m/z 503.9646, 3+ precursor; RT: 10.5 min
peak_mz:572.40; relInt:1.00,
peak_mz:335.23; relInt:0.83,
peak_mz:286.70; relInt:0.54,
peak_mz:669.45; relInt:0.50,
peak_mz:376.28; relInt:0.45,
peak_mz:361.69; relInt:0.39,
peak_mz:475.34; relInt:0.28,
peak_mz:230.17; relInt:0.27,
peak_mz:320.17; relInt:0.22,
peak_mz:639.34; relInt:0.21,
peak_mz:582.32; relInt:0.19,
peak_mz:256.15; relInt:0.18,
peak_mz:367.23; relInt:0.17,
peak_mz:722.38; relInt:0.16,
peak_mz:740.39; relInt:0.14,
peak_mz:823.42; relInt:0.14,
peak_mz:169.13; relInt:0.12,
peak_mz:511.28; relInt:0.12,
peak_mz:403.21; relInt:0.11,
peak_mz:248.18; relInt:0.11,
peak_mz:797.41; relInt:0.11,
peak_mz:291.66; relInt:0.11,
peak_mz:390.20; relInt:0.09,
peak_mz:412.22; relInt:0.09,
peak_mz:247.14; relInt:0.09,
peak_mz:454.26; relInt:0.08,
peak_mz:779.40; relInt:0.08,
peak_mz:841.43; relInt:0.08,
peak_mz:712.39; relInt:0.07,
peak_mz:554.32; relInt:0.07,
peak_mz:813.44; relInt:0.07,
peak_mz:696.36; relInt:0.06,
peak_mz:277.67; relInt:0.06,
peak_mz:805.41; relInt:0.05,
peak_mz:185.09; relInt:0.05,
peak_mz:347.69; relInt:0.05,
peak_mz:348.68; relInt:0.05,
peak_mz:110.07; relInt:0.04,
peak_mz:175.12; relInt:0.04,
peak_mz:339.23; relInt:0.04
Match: (tmt)-HSGAGTTPPVK(tmt) (very strong, 99%)
PTMs: a TMT 6/10/11-plex tag on the N-terminus and a TMT 6/10/11-plex tag on K11
Monoisotopic mass: 1508.8717 Da
Error: +0.2 ppm
Bond coverage: 10 of 10
Taxon: Gallus gallus
Neutral mass: 1508.872 Da
Stretches of unproven order: none
What each peak is:
| m/z | ion |
|---|---|
| 110.07 | immonium H |
| 230.17 | tag ion |
| 247.14 | b3-H2O++ |
| 256.15 | b3++ |
| 286.70 | y3++ |
| 291.66 | b4++ |
| 320.17 | b5++ |
| 335.23 | y4++ |
| 339.23 | a1 |
| 361.69 | b6-H2O++ |
| 367.23 | b1 |
| 376.28 | y1 |
| 412.22 | b7-H2O++ |
| 454.26 | b2 |
| 475.34 | y2 |
| 511.28 | b3 |
| 572.40 | y3 |
| 582.32 | b4 |
| 639.34 | b5 |
| 669.45 | y4 |
| 712.39 | a6 |
| 722.38 | b6-H2O |
| 740.39 | b6 |
| 813.44 | a7 |
| 823.42 | b7-H2O |
| 841.43 | b7 |

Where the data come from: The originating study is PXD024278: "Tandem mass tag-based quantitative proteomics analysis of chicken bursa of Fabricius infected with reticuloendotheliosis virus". The specimen is from Gallus gallus. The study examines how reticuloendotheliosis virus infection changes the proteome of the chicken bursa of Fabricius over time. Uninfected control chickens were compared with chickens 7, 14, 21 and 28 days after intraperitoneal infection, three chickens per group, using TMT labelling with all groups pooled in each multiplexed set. Sample conditions: strain: specific-pathogen-free chicken; material: bursa of Fabricius; fraction: 5. The proteins underwent trypsin digestion. Recorded with HCD fragmentation (instrument: Q Exactive Plus).